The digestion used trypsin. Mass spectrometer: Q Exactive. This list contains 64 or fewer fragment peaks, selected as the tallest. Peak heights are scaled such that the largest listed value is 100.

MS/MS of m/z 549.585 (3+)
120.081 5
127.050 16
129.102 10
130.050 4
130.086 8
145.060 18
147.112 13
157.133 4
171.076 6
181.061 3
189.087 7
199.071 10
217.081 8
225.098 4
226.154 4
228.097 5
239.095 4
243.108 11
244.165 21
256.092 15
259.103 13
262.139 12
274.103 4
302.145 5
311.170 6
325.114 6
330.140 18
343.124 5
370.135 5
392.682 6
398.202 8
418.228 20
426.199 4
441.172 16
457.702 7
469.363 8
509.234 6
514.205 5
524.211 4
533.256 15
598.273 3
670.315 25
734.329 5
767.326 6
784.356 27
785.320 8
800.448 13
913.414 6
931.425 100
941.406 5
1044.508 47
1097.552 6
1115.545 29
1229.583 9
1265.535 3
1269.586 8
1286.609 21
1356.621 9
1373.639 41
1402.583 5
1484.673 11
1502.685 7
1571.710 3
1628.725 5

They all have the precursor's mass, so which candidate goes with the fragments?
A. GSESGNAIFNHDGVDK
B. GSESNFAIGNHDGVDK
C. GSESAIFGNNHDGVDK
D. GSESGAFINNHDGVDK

A, peptide GSESGNAIFNHDGVDK. Series b and y, matched ions: 16 for A, 12 for B, 12 for C and 13 for D.

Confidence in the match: 99%
Marked peaks: 120.081 (F immonium) | 127.050 (b2-18) | 129.102 (y1-18) | 130.086 (y1-17) | 145.060 (b2) | 147.112 (y1) | 189.087 (internal SE-28) | 199.071 (internal SE-18) | 217.081 (internal SE) | 243.108 (internal GNA) | 256.092 (b3-18) | 259.103 (internal SGN) | 262.139 (y2) | 274.103 (b3) | 330.140 (internal SGNA) | 343.124 (b4-18) | 392.682 (y7^2) | 418.228 (y4) | 457.702 (y8-17^2) | 514.205 (internal FNHD) | 533.256 (y5) | 670.315 (y6) | 767.326 (y7-17) | 784.356 (y7) | 913.414 (y8-18) | 931.425 (y8) | 1044.508 (y9) | 1115.545 (y10) | 1229.583 (y11) | 1269.586 (y12-17) | 1286.609 (y12) | 1356.621 (y13-17) | 1373.639 (y13) | 1484.673 (y14-18) | 1502.685 (y14) | 1571.710 (y15-18)